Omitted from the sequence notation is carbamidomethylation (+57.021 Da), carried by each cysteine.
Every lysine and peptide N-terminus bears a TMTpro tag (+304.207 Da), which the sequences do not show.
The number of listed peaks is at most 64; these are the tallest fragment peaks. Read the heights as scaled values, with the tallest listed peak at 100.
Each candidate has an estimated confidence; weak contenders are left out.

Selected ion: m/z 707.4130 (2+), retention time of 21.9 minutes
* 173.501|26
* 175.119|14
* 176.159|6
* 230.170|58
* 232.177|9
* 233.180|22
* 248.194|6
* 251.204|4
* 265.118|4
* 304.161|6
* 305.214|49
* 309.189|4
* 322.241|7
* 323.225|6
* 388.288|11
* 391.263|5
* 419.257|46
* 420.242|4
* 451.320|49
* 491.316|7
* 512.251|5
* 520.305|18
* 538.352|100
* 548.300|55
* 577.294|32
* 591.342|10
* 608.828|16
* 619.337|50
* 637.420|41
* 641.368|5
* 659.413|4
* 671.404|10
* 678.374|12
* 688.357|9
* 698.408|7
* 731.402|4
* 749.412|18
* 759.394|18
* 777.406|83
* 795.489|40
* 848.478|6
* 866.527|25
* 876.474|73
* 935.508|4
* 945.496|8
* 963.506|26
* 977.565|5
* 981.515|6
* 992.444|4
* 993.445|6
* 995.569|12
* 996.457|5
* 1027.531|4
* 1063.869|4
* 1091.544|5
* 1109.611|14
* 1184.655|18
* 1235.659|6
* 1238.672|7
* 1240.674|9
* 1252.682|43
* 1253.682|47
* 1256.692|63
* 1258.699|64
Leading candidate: NEASAVSK
Conf.: high, 99%
PTMs: only the fixed ones | Elemental formula: C48[13C]14H106N12[15N]4O20 | Theoretical neutral mass: 1412.8120 Da | Error: -0.4 ppm | Matched intensity: 56% | Backbone bonds with an ion: 6 of 7 | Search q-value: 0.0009 | Taxon: Rattus norvegicus | Residues the ladder does not order: S4-A5
Assignments:
* 173.501|26 ?
* 175.119|14 ?
* 176.159|6 ?
* 230.170|58 ?
* 232.177|9 ?
* 233.180|22 ?
* 248.194|6 ?
* 251.204|4 ?
* 265.118|4 ?
* 304.161|6 ?
* 305.214|49 intact tag
* 309.189|4 ?
* 322.241|7 ?
* 323.225|6 ?
* 388.288|11 ?
* 391.263|5 a1
* 419.257|46 b1
* 420.242|4 ?
* 451.320|49 y1
* 491.316|7 ?
* 512.251|5 ?
* 520.305|18 a2
* 538.352|100 y2
* 548.300|55 b2
* 577.294|32 ?
* 591.342|10 a3
* 608.828|16 ?
* 619.337|50 b3
* 637.420|41 y3
* 641.368|5 ?
* 659.413|4 ?
* 671.404|10 ?
* 678.374|12 ?
* 688.357|9 b4-H2O
* 698.408|7 parent-H2O++
* 731.402|4 ?
* 749.412|18 a5
* 759.394|18 b5-H2O
* 777.406|83 b5
* 795.489|40 y5
* 848.478|6 a6
* 866.527|25 y6
* 876.474|73 b6
* 935.508|4 a7
* 945.496|8 b7-H2O
* 963.506|26 b7
* 977.565|5 y7-H2O
* 981.515|6 ?
* 992.444|4 ?
* 993.445|6 ?
* 995.569|12 y7
* 996.457|5 ?
* 1027.531|4 ?
* 1063.869|4 ?
* 1091.544|5 ?
* 1109.611|14 ?
* 1184.655|18 ?
* 1235.659|6 ?
* 1238.672|7 ?
* 1240.674|9 ?
* 1252.682|43 ?
* 1253.682|47 ?
* 1256.692|63 ?
* 1258.699|64 ?

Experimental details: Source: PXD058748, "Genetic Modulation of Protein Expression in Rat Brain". Biological source: Rattus norvegicus. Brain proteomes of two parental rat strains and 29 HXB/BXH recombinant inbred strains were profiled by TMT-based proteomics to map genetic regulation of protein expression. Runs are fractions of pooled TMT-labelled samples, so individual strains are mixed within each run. Experimental condition: material: whole brain. The sample was digested using trypsin. Mass spectrometer: Orbitrap Fusion. Fragmentation method: HCD.